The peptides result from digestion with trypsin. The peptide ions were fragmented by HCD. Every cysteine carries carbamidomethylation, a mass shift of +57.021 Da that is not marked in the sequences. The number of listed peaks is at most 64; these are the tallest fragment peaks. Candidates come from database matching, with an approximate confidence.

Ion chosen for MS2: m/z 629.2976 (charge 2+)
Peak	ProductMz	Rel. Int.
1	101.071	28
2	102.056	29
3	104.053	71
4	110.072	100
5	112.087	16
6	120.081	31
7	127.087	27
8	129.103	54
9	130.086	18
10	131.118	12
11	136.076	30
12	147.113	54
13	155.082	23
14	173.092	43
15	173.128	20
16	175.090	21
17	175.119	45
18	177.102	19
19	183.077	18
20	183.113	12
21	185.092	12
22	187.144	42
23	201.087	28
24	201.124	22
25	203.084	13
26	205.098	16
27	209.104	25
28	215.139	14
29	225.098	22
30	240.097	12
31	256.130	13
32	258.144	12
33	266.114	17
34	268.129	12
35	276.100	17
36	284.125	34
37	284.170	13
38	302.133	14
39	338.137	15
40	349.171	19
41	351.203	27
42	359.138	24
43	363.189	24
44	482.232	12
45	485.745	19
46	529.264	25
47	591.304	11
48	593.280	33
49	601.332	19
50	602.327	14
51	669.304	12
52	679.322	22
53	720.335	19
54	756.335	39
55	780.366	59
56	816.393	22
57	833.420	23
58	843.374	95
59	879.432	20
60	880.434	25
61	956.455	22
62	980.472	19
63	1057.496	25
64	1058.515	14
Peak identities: y_1 = 147.11 | y_3 = 363.19 | y_5 = 593.28 | y_6 = 756.34 | y_7 = 843.37 | y_8 = 956.46 | y_9 = 1057.50 | y_9²⁺ = 529.26 | b_2 = 201.09 | b_3 = 302.13 | y_1-H2O = 129.10 | y_1-NH3 = 130.09 | y_2-H2O = 258.14 | b_2-H2O = 183.08 | b_3-H2O = 284.13 | a_1 = 102.06 | a_2 = 173.09 | Y immonium = 136.08
Ranking:
  EATLSYTESEK	0.99
Monoisotopic mass: 1256.5772 Da
Precursor mass error: +2.7 ppm
Explained intensity: 36%
Cleavages seen: 7 of 10
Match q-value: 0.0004
Measured neutral mass: 1256.581 Da